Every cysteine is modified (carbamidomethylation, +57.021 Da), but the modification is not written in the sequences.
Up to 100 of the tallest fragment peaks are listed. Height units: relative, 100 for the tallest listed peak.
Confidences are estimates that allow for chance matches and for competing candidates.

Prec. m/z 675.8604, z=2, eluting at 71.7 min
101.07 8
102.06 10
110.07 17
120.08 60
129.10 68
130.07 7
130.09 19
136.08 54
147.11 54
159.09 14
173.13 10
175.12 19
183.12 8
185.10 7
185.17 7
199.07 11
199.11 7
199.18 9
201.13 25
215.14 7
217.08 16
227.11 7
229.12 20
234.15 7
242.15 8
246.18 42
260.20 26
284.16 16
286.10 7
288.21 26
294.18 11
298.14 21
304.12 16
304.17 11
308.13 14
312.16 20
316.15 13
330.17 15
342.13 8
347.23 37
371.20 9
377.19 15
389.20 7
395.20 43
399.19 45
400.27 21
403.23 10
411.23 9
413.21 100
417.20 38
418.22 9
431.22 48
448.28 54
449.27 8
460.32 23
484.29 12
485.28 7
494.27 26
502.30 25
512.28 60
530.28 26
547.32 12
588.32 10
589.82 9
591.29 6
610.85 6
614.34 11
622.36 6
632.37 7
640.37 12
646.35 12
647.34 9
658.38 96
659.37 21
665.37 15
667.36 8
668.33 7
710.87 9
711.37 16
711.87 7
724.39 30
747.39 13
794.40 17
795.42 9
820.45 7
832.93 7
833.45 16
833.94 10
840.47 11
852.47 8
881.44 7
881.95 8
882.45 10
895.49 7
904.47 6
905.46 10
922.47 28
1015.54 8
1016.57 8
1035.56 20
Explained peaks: 175.12 is y1 | 288.21 is y2 | 403.23 is y3 | 502.30 is y4 | 665.37 is y5 | 794.40 is y6 | 922.47 is y7 | 1035.56 is y8 | 217.08 is b2 | 316.15 is b3 | 484.29 is y4-H2O | 485.28 is y4-NH3 | 904.47 is y7-H2O | 905.46 is y7-NH3 | 199.07 is b2-H2O | 298.14 is b3-H2O | 411.23 is b4-H2O | 668.33 is b6-H2O | 102.06 is a1 | 101.07 is imm. Q | 136.08 is imm. Y
Proposed sequence: ESVIQEYVDLR (near certain, 99%)
Theoretical neutral mass: 1349.6827 Da; Precursor error: +17.4 ppm; Intensity explained: 18%; Backbone bonds with an ion: 9 of 10; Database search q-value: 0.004; Source protein: Plectin (PLEC, Q15149); Organism: Homo sapiens; Termini: one end was not made by the enzyme; Order not fixed by the main ion series: E1-S2

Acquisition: This sample is of Homo sapiens origin. The protein sample was treated with trypsin for digestion. Tandem mass spectra were obtained on Q Exactive by means of HCD fragmentation.